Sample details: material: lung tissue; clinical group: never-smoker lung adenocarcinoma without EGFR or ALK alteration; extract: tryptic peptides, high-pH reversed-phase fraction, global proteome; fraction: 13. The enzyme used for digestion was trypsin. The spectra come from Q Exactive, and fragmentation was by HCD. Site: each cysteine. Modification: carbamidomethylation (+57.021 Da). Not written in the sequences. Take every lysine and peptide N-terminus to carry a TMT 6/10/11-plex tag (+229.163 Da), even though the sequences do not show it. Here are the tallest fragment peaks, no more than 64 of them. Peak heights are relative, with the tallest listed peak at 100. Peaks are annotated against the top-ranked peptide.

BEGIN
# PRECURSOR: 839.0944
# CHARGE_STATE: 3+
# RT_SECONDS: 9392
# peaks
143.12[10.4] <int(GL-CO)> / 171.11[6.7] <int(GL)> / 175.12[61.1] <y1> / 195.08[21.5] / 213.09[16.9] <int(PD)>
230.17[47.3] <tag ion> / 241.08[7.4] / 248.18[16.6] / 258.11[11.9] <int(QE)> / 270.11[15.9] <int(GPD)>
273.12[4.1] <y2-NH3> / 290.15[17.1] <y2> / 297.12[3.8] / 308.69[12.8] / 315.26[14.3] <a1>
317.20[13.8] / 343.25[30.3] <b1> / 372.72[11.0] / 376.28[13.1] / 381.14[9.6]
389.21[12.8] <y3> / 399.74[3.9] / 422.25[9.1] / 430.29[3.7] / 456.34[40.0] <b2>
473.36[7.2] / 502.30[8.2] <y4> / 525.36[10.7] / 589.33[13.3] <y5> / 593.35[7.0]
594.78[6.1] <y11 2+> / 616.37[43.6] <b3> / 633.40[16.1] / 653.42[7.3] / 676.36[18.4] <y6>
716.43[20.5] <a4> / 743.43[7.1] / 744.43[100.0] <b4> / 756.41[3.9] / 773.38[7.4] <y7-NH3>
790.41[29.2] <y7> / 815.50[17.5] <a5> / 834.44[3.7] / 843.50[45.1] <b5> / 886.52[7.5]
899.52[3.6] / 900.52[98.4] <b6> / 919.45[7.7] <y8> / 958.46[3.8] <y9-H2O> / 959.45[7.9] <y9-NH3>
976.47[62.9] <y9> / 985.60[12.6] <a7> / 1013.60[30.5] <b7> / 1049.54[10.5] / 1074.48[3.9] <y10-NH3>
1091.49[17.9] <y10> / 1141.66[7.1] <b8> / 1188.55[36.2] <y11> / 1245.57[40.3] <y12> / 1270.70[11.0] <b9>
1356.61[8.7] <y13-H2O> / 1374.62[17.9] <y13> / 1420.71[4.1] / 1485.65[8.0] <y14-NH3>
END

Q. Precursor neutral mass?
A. Neutral mass: 2514.261 Da; formula: (m/z − 1.00728) × 3.

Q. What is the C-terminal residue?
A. R = arginine.

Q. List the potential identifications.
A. ILCQVGLQEGPDGENSSLVDR
Estimated probability: 99%